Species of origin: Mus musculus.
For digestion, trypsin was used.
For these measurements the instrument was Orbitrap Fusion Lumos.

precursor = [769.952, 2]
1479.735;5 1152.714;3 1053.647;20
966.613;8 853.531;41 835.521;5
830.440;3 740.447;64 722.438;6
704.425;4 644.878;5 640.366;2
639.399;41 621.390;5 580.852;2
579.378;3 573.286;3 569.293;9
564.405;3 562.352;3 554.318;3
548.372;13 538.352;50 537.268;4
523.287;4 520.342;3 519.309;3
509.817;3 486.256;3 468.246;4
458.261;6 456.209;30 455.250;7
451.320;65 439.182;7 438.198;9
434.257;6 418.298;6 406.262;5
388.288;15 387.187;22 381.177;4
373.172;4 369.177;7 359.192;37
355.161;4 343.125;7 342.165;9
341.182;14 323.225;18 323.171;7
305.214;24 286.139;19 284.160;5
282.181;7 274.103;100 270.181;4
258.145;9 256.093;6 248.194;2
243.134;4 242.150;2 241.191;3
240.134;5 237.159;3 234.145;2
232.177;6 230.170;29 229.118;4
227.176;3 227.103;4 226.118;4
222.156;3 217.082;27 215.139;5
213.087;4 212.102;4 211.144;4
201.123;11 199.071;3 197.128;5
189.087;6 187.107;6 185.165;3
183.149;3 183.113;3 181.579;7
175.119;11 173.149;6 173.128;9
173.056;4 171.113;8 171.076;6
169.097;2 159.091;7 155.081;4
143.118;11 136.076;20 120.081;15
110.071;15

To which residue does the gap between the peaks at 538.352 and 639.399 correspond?
For a gap of 101.047, the match is threonine (T), with residue mass 101.048.

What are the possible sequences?
TDGLVSLLTTSK[+304.2071] (99%)

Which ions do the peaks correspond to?
143.118: internal-GL-CO
169.097: internal-VS-H2O
171.113: internal-GL
173.056: internal-DG
173.128: internal-SL-CO
183.113: internal-SL-H2O
187.107: internal-VS
189.087: a(2)
197.128: internal-LT-H2O
199.071: b(2)-H2O
201.123: internal-SL
215.139: internal-LT
217.082: b(2)
227.176: internal-LL
256.093: b(3)-H2O
270.181: internal-GLV
274.103: b(3)
286.139: internal-DGL
305.214: tag ion
359.192: a(4)
369.177: b(4)-H2O
387.187: b(4)
451.320: y(1)
458.261: a(5)
468.246: b(5)-H2O
486.256: b(5)
520.342: y(2)-H2O
538.352: y(2)
573.286: b(6)
621.390: y(3)-H2O
639.399: y(3)
722.438: y(4)-H2O
740.447: y(4)
835.521: y(5)-H2O
853.531: y(5)
966.613: y(6)
1053.647: y(7)
1152.714: y(8)

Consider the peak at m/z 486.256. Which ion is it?
m/z 486.256, ion b(5), the first 5 residues (TDGLV), charge 1+.

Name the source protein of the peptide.
Galactokinase (Galk1, Q9R0N0), residues 69 to 80.

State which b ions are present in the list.
b2, b3, b4, b5 and b6.